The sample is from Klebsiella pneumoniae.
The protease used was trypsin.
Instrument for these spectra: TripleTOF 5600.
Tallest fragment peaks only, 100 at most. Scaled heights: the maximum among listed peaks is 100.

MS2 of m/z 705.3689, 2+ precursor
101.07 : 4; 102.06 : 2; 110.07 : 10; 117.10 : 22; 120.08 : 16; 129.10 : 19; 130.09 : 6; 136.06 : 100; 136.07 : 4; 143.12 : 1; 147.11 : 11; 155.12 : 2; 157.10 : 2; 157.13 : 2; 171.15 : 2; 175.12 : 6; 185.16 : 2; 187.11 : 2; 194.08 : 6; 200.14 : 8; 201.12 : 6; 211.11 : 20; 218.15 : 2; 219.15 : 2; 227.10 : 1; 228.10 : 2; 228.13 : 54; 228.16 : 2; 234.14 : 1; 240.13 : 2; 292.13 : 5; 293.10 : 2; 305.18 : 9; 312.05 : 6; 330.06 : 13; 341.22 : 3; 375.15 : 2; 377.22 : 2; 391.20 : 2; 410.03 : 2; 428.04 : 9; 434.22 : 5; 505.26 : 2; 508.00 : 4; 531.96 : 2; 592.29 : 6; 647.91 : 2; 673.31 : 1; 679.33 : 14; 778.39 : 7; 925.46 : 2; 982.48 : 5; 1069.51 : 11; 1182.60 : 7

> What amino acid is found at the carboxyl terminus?
It is lysine (K).

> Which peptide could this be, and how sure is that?
VQLSGFVSSAESAK
Assignment confidence: 0.99

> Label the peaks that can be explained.
y_1 +K (147.11); y_2 +A (218.15); y_3 +S (305.18); y_4 +E (434.22); y_5 +A (505.26); y_6 +S (592.29); y_7 +S (679.33); y_8 +V (778.39); y_9 +F (925.46); y_10 +G (982.48); y_11 +S (1069.51); y_12 +L (1182.60); b_2 +VQ (228.13); b_3 +L (341.22); y_1-H2O (129.10); y_1-NH3 (130.09); y_2-NH3 (201.12); b_2-NH3 (211.11); a_2 (200.14); int VS (187.11); int SGF (292.13); int SGFV (391.20); Imm-Q (101.07); Imm-E (102.06); Imm-F (120.08)

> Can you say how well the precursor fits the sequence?
Since the calculated m/z is 705.3672, the error works out to +2.4 ppm.

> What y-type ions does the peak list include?
y1, y2, y3, y4, y5, y6, y7, y8, y9, y10, y11 and y12.

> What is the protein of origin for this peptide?
Osmotically-inducible protein Y (IE986_25400, A0A927DFJ6), residues 67 to 80.